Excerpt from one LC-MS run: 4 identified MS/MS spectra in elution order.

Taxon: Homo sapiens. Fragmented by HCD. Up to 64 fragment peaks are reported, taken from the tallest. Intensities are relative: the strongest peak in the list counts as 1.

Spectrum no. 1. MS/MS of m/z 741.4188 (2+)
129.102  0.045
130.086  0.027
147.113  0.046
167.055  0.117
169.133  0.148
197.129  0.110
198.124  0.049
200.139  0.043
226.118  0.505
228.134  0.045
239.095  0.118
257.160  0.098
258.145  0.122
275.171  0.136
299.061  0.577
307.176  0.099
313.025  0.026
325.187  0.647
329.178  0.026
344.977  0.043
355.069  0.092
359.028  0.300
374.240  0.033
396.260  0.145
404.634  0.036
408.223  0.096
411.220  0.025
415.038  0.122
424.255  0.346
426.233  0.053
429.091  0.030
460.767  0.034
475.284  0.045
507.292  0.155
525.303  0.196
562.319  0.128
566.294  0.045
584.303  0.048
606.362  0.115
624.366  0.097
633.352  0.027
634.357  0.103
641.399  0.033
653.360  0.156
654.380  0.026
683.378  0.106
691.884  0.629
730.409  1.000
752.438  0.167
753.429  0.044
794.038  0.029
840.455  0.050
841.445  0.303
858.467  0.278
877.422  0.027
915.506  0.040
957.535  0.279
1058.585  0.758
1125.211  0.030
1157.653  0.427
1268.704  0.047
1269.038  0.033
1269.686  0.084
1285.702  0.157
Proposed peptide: VPQVTVQPASTVQK - 99%
Matched peaks: 129.102 -> y1-H2O | 130.086 -> y1-NH3 | 147.113 -> y1 | 169.133 -> a2 | 197.129 -> b2 | 198.124 -> internal PQ-CO | 200.139 -> internal QV-CO | 226.118 -> internal PQ | 228.134 -> internal QV | 257.160 -> y2-H2O | 258.145 -> y2-NH3 | 275.171 -> y2 | 307.176 -> b3-H2O | 325.187 -> b3 | 374.240 -> y3 | 396.260 -> a4 | 424.255 -> b4 | 426.233 -> internal PQVT | 475.284 -> y4 | 507.292 -> b5-H2O | 525.303 -> b5 | 562.319 -> y5 | 584.303 -> internal PASTVQ | 606.362 -> b6-H2O | 624.366 -> b6 | 633.352 -> y6 | 634.357 -> y12-H2O++ | 653.360 -> internal PQVTVQ | 683.378 -> y13-NH3++ | 691.884 -> y13++ | 730.409 -> y7 | 840.455 -> y8-H2O | 841.445 -> y8-NH3 | 858.467 -> y8 | 957.535 -> y9 | 1058.585 -> y10 | 1157.653 -> y11 | 1285.702 -> y12

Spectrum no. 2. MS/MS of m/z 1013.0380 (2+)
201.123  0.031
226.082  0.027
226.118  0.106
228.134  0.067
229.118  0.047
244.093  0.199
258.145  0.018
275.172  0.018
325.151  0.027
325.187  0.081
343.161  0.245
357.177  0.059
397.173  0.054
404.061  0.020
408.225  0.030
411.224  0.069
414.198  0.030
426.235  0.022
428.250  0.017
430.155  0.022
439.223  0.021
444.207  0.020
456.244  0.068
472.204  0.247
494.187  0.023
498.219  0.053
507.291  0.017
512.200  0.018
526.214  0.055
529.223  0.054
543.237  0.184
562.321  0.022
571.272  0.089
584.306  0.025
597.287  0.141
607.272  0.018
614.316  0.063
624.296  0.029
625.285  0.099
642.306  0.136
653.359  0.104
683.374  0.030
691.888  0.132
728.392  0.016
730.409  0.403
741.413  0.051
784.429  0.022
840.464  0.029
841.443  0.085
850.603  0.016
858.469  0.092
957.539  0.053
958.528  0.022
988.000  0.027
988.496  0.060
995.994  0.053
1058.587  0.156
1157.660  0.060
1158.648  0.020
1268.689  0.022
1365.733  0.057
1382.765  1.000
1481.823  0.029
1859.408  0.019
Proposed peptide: ADLNEVPQVTVQPASTVQK via the M+1 peak - 90%
Matched peaks: 201.123 -> internal VT | 226.082 -> internal NE-H2O | 226.118 -> internal PQ | 228.134 -> internal LN | 229.118 -> internal DL | 244.093 -> internal NE | 258.145 -> y2-NH3 | 275.172 -> y2 | 325.187 -> internal VPQ | 343.161 -> internal DLN | 357.177 -> internal LNE | 397.173 -> b4-NH3 | 414.198 -> b4 | 426.235 -> internal PQVT | 428.250 -> internal QVTV | 456.244 -> internal LNEV | 472.204 -> internal DLNE | 526.214 -> b5-NH3 | 543.237 -> b5 | 562.321 -> y5 | 584.306 -> internal PASTVQ | 614.316 -> a6 | 624.296 -> b6-H2O | 625.285 -> b6-NH3 | 642.306 -> b6 | 653.359 -> internal PQVTVQ | 683.374 -> y13-NH3++ | 691.888 -> y13++ | 730.409 -> y7 | 741.413 -> y14++ | 840.464 -> y8-H2O | 841.443 -> y8-NH3 | 858.469 -> y8 | 957.539 -> y9 | 1058.587 -> y10 | 1157.660 -> y11 | 1268.689 -> y12-NH3 | 1365.733 -> y13-NH3 | 1382.765 -> y13 | 1481.823 -> y14

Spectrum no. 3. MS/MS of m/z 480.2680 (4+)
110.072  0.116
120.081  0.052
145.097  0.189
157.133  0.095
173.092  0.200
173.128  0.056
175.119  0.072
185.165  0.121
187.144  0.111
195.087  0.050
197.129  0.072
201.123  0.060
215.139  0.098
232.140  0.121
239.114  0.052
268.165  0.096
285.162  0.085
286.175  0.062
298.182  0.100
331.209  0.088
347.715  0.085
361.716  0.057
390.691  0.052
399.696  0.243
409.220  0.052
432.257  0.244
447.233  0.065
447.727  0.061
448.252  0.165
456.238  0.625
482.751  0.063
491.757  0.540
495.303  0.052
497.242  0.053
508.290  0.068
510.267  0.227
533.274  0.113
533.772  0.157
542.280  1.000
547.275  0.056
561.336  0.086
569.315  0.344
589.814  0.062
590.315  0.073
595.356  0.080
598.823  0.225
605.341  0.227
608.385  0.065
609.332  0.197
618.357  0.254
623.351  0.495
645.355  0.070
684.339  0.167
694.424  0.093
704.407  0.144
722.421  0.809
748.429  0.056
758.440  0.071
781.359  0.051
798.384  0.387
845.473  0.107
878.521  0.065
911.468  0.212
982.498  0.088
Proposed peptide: ITHGTLVITALNN(+0.98)HTVGR - 95%
Matched peaks: 110.072 -> imm(H) | 145.097 -> internal TA-CO | 173.092 -> internal TA | 173.128 -> internal TV-CO | 175.119 -> y1 | 187.144 -> a2 | 195.087 -> internal HG | 197.129 -> b2-H2O | 201.123 -> internal TV | 215.139 -> b2 | 232.140 -> y2 | 239.114 -> internal TH | 268.165 -> internal ITA-H2O | 285.162 -> y5++ | 286.175 -> internal ITA | 331.209 -> y3 | 361.716 -> b7++ | 390.691 -> y7-H2O++ | 399.696 -> y7++ | 409.220 -> b4 | 432.257 -> y4 | 447.233 -> y8-H2O++ | 447.727 -> y8-NH3++ | 456.238 -> y8++ | 482.751 -> y9-H2O++ | 491.757 -> y9++ | 510.267 -> b5 | 533.274 -> y10-H2O++ | 533.772 -> y10-NH3++ | 542.280 -> y10++ | 569.315 -> y5 | 589.814 -> y11-H2O++ | 590.315 -> y11-NH3++ | 595.356 -> a6 | 598.823 -> y11++ | 605.341 -> b6-H2O | 623.351 -> b6 | 684.339 -> y6 | 694.424 -> a7 | 704.407 -> b7-H2O | 722.421 -> b7 | 781.359 -> y7-NH3 | 798.384 -> y7 | 911.468 -> y8 | 982.498 -> y9

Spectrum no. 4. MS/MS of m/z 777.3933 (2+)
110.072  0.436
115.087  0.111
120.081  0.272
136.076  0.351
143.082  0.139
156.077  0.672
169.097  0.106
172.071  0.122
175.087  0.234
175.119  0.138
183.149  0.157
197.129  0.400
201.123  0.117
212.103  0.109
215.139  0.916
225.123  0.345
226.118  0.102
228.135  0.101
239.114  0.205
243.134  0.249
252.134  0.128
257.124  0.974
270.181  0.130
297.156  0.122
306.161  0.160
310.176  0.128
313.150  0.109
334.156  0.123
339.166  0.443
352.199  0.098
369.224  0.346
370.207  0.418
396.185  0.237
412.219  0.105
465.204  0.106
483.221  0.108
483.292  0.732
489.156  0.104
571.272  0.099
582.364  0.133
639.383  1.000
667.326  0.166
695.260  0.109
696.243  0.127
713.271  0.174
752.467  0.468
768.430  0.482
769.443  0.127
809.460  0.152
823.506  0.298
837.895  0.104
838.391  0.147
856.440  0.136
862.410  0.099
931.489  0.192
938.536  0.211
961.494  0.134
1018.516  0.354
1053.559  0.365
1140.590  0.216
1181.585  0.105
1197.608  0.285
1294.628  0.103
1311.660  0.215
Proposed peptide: ELNGSDDALGVLITH - 99%
Matched peaks: 110.072 -> imm(H) | 156.077 -> y1 | 172.071 -> internal NG | 215.139 -> a2 | 225.123 -> b2-H2O | 228.135 -> internal LN | 239.114 -> y2-H2O | 243.134 -> b2 | 257.124 -> y2 | 270.181 -> internal LGV | 339.166 -> b3-H2O | 352.199 -> y3-H2O | 370.207 -> y3 | 396.185 -> b4-H2O | 483.221 -> b5-H2O | 483.292 -> y4 | 582.364 -> y5 | 639.383 -> y6 | 713.271 -> b7-H2O | 752.467 -> y7 | 823.506 -> y8 | 938.536 -> y9 | 1053.559 -> y10 | 1140.590 -> y11 | 1197.608 -> y12 | 1294.628 -> y13-NH3 | 1311.660 -> y13